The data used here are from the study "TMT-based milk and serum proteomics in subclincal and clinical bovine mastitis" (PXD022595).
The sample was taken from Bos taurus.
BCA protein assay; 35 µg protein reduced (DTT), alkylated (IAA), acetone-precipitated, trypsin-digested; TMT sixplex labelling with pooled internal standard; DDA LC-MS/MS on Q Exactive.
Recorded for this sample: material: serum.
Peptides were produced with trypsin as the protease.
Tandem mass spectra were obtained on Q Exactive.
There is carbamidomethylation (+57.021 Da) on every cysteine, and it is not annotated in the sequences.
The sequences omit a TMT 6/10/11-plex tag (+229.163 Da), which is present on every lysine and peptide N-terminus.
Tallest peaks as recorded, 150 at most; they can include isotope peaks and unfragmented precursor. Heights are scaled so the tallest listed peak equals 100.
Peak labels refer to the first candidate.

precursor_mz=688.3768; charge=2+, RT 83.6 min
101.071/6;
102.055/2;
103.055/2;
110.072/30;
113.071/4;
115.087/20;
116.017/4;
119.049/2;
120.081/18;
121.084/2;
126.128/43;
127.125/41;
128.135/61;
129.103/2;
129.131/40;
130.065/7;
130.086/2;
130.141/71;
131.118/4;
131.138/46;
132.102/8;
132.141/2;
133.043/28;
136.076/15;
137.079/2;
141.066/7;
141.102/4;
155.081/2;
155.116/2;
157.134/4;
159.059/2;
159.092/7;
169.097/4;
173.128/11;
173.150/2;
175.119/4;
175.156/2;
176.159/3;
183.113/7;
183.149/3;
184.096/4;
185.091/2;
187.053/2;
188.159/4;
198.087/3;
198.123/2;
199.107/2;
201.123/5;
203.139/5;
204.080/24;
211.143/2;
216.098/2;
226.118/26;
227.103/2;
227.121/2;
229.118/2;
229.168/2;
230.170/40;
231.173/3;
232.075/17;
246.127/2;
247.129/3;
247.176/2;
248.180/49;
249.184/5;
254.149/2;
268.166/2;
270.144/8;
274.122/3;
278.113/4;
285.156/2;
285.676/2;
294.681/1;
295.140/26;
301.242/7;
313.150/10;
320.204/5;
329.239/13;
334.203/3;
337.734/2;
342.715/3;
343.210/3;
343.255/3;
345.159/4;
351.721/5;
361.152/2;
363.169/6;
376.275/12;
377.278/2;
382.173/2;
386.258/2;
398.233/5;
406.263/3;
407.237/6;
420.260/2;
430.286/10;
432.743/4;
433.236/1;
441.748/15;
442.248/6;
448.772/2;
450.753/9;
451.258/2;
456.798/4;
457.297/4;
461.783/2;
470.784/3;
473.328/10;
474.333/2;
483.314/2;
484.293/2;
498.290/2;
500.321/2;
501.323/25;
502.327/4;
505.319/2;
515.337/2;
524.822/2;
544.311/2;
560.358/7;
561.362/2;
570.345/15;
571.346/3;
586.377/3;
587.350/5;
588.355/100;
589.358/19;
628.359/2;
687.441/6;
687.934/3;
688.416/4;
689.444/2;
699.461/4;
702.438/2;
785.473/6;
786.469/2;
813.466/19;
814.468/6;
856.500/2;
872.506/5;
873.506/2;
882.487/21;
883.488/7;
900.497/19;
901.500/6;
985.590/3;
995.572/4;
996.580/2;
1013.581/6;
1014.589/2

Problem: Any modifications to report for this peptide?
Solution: No modifications to list.

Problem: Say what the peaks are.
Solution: 132.102 -> y1 +L; 203.139 -> y2 +A; 363.169 -> y3 +C; 329.239 -> b1 +V; 430.286 -> b2 +T; 501.323 -> b3 +A; 588.355 -> b4 +S; 813.466 -> b6 +PQ; 900.497 -> b7 +S; 1013.581 -> b8 +L; 345.159 -> y3-H2O; 483.314 -> b3-H2O; 570.345 -> b4-H2O; 882.487 -> b7-H2O; 995.572 -> b8-H2O; 301.242 -> a1; 473.328 -> a3; 560.358 -> a4; 785.473 -> a6; 872.506 -> a7; 985.590 -> a8; 295.140 -> internal SPQ-H2O; 313.150 -> internal SPQ; 361.152 -> internal SLC; 101.071 -> immonium Q; 133.043 -> immonium C(cam); 230.170 -> intact tag; 126.128 -> reporter ion; 127.125 -> reporter ion; 128.135 -> reporter ion; 129.131 -> reporter ion; 130.141 -> reporter ion; 131.138 -> reporter ion; 132.141 -> reporter ion isotope; 231.173 -> intact tag isotope; 474.333 -> a3 isotope; 502.327 -> b3 isotope; 561.362 -> a4 isotope; 571.346 -> b4-H2O isotope; 589.358 -> b4 isotope; 786.469 -> a6 isotope; 814.468 -> b6 isotope; 873.506 -> a7 isotope; 883.488 -> b7-H2O isotope; 901.500 -> b7 isotope; 996.580 -> b8-H2O isotope; 1014.589 -> b8 isotope

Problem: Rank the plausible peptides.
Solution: VTASPQSLCAL (confidence 0.99)

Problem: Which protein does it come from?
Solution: Alpha-2-macroglobulin (A2M, Q7SIH1), residues 587 to 597.